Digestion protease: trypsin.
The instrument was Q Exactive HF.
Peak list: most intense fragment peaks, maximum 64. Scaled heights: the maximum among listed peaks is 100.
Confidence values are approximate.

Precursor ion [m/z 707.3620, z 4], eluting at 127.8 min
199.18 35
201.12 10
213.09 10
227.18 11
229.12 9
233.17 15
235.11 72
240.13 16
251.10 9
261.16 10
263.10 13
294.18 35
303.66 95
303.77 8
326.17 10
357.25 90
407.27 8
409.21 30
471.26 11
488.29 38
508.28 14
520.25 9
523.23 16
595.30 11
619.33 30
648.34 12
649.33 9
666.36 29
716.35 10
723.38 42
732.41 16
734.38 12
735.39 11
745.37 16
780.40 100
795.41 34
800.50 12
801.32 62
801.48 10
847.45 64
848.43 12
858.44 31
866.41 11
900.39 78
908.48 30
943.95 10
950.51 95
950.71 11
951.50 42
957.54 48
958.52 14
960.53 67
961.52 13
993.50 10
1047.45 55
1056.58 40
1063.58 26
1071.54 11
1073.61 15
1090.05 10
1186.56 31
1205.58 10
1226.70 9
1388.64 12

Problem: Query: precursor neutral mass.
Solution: 2825.419 Da, obtained as 4 × (m/z − 1.00728).

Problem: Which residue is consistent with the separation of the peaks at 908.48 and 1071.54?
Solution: A residue mass of 163.06, that of tyrosine (Y), matches the observed gap of 163.06.

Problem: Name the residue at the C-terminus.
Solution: Lysine [K].

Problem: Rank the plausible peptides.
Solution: DFKEKPPVDVEEVKDYLEQMLFK
Est. probability: 99%

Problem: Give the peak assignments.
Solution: a2 (235.11), b2 (263.10), y2 (294.18), y3 (407.27), b8²⁺ (471.26), b4 (520.25), b5 (648.34), y5-NH3 (649.33), y5 (666.36), y6 (795.41), y7 (908.48), y8 (1071.54), y18²⁺ (1090.05), y9 (1186.56)

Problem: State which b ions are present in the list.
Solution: b2, b4, b5 and b8.

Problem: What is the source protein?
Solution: 3'-5' exoribonuclease YhaM family protein (IGS65_006085, A0AAX1K0H1), residues 98 to 120.